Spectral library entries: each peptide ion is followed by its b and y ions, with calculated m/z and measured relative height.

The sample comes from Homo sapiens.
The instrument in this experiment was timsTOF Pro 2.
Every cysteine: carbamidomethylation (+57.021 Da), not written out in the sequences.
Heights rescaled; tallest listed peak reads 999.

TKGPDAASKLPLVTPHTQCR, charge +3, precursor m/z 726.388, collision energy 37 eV
230.150 541 b2
287.171 42 b3
399.687 520 y6^2+
450.211 312 y7^2+
463.208 196 y3
485.272 325 b10^2+
499.251 391 b5
533.798 229 b11^2+
564.256 358 y4
570.288 212 b6
590.340 337 b12^2+
604.814 416 y10^2+
639.874 287 b13^2+
641.325 46 b7
690.398 370 b14^2+
701.315 216 y5
725.403 241 y12^2+
728.357 554 b8
738.925 333 b15^2+
768.919 412 y13^2+
798.368 387 y6
856.452 999 b9
897.470 325 y16^2+
899.415 142 y7
945.996 258 y17^2+
969.536 225 b10
974.507 587 y18^2+
998.484 270 y8
1002.023 641 b19^2+
1111.568 300 y9
1208.620 233 y10
1278.742 187 b13
1379.789 133 b14

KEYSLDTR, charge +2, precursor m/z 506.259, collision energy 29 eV
258.145 595 b2
276.167 999 y2
391.194 949 y3
504.278 454 y4
591.310 462 y5
621.324 231 b5
736.351 991 b6
754.373 726 y6
883.416 826 y7

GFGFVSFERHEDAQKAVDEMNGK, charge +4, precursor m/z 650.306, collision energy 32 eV
262.119 572 b3
578.260 649 y5
693.287 470 y6
704.818 444 b12^2+
792.356 615 y7
863.393 999 y8
864.410 341 y15^2+
991.488 359 y9
1045.982 529 y18^2+
1095.516 768 y19^2+

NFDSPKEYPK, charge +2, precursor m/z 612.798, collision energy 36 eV
377.146 999 b3
761.419 732 y6
848.451 542 y7
963.478 456 y8
981.431 224 b8

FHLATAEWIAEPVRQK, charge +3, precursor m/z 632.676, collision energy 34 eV
285.135 819 b2
398.219 403 b3
414.240 428 y7^2+
469.256 999 b4
570.303 416 b5
627.394 534 y5
641.341 217 b6
714.386 248 y12^2+
756.436 422 y6
770.383 292 b7
806.446 689 y14^2+
827.473 354 y7
940.557 62 y8
956.462 242 b8
1069.547 161 b9
1126.637 236 y9

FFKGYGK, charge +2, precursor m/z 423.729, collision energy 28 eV
367.198 561 y3
423.239 583 b3
424.219 685 y4
480.261 408 b4
552.314 999 y5
643.324 678 b5
699.382 875 y6
700.345 284 b6

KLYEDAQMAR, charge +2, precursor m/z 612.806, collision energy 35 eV
405.250 270 b3
505.255 729 y4
576.292 797 y5
649.319 891 b5
691.319 580 y6
820.362 999 y7
848.415 945 b7
983.425 405 y8
1096.509 283 y9

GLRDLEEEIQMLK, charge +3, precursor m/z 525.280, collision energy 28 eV
316.694 479 y5^2+
342.687 74 b6^2+
391.237 818 y3
407.209 702 b7^2+
442.241 578 b4
519.296 949 y4
555.325 776 b5
632.380 999 y5
684.367 652 b6
761.423 281 y6
813.410 173 b7
890.465 570 y7
942.453 322 b8
1019.508 396 y8
1055.537 190 b9

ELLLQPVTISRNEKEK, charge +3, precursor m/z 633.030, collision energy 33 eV
243.134 374 b2
276.155 255 y2
356.218 381 b3
404.250 297 y3
469.302 164 b4
552.804 328 y9^2+
597.361 203 b5
602.338 311 y10^2+
647.336 259 y5
650.865 999 y11^2+
694.413 101 b6
714.894 650 y12^2+
771.436 692 y13^2+
803.437 87 y6
827.978 761 y14^2+
890.469 440 y7
1003.553 171 y8
1104.601 150 y9
1300.722 189 y11

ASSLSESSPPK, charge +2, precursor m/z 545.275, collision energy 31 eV
246.108 195 b3
341.218 257 y3
428.250 349 y4
515.282 62 y5
575.267 174 b6
644.325 236 y6
731.357 999 y7
844.441 183 y8
846.384 281 b9
931.473 393 y9
943.437 177 b10
1018.505 62 y10

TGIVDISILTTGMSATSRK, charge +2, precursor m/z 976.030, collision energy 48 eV
371.229 456 b4
486.256 923 b5
491.294 890 y4
599.340 597 b6
649.363 315 y6
686.372 500 b7
780.403 749 y7
799.456 684 b8
837.425 217 y8
912.540 912 b9
938.472 999 y9
1013.588 98 b10
1039.520 858 y10
1152.604 565 y11
1265.688 727 y12
1302.697 206 b13
1352.720 576 y13
1580.831 239 y15
1679.900 847 y16

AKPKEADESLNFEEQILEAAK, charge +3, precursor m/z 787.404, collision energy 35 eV
289.187 382 y3
418.230 739 y4
435.222 691 b8^2+
478.738 608 b9^2+
515.774 330 y9^2+
531.314 321 y5
535.280 487 b10^2+
554.330 369 b5
589.309 413 y10^2+
592.301 439 b11^2+
644.398 256 y6
646.330 669 y11^2+
665.836 473 b12^2+
702.872 339 y12^2+
730.357 374 b13^2+
740.394 87 b7
772.456 235 y7
794.878 382 b14^2+
810.909 317 y14^2+
858.907 599 b15^2+
869.436 387 b8
901.499 999 y8
915.449 195 b16^2+
956.468 213 b9
971.991 304 b17^2+
1030.542 525 y9
1036.513 360 b18^2+
1069.552 326 b10
1072.031 365 b19^2+
1081.037 504 y19^2+
1107.550 256 b20^2+
1177.610 274 y10
1183.595 195 b11
1291.653 226 y11
1330.664 87 b12
1459.706 109 b13